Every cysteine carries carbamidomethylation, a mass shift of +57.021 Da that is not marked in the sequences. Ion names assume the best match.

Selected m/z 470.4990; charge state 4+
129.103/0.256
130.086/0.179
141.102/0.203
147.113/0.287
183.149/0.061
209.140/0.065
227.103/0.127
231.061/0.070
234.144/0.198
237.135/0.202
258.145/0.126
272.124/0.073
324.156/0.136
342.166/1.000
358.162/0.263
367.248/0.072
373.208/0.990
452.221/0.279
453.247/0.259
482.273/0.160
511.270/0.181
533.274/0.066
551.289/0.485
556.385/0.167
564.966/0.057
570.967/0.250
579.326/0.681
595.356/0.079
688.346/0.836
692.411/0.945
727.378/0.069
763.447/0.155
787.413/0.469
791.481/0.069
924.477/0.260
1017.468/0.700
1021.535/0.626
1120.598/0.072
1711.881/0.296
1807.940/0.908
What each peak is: 147.113 [y1+] | 234.144 [y2+] | 452.221 [y4+] | 551.289 [y5+] | 688.346 [y6+] | 787.413 [y7+] | 1017.468 [y9+] | 533.274 [y14+++] | 570.967 [y15+++] | 1807.940 [y16+] | 763.447 [b7+] | 129.103 [y1-H2O+] | 130.086 [y1-NH3+] | 141.102 [a2+] | 209.140 [int. VH-CO] | 231.061 [int. N[Deamidated]D] | 237.135 [int. VH] | 367.248 [int. PIR] | 482.273 [int. IRPD] | 579.326 [int. PIRPD] | 692.411 [int. PIRPDL]
Proposed sequence: APIRPDLVN[Deamidated]DVHVSMSK
Confidence: 95%
Modifications: deamidation on N9; Monoisotopic mass: 1877.9669 Da; Mass error: -0.0 ppm; Share of listed intensity explained: 60%; Backbone bonds with an ion: 11 of 16; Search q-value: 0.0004; Precursor neutral mass: 1877.967 Da

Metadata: Organisms in this study: Spodoptera frugiperda and Trichoplusia ni. Experimental condition: strain: High Five; material: cells; extract: tryptic peptides, high pH reversed-phase prefractionated; method: MaxQuant Andromeda peak list, HCD FTMS. Peptides were produced with trypsin as the protease. Processing: isotope clusters collapsed and converted to charge 1; other peaks left as measured.